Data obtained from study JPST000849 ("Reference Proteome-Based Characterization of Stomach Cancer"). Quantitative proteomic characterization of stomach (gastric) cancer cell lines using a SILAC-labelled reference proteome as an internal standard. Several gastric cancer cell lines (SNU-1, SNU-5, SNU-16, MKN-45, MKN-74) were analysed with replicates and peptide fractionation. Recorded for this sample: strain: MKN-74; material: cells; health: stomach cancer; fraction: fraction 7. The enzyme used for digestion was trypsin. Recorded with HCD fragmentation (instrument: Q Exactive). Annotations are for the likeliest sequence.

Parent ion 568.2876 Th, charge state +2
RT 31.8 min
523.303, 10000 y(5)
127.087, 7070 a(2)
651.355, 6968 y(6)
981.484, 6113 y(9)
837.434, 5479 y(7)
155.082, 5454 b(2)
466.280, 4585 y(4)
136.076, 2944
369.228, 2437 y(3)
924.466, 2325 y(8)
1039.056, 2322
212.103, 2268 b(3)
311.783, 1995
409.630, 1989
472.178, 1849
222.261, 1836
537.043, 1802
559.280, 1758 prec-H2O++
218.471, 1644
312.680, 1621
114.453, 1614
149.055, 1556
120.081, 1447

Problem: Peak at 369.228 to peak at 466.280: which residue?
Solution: The difference is 97.052, which corresponds to proline (P), residue mass 97.053.

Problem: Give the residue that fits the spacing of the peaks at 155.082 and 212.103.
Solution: The difference is 57.021, which corresponds to glycine (G), residue mass 57.021.

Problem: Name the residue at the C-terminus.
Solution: R, that is, arginine.

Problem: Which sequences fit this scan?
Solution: GPGSWQGPPPR
Assignment confidence: secure

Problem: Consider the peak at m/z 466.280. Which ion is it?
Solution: The peak at m/z 466.280 comes from y(4), that is, the last 4 residues (PPPR), charge 1+.

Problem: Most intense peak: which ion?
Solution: m/z 523.303: y(5), the last 5 residues (GPPPR), charge 1+.

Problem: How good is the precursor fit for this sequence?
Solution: Since the calculated m/z is 568.2858, the error works out to +3.2 ppm.

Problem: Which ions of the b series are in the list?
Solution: b2 and b3.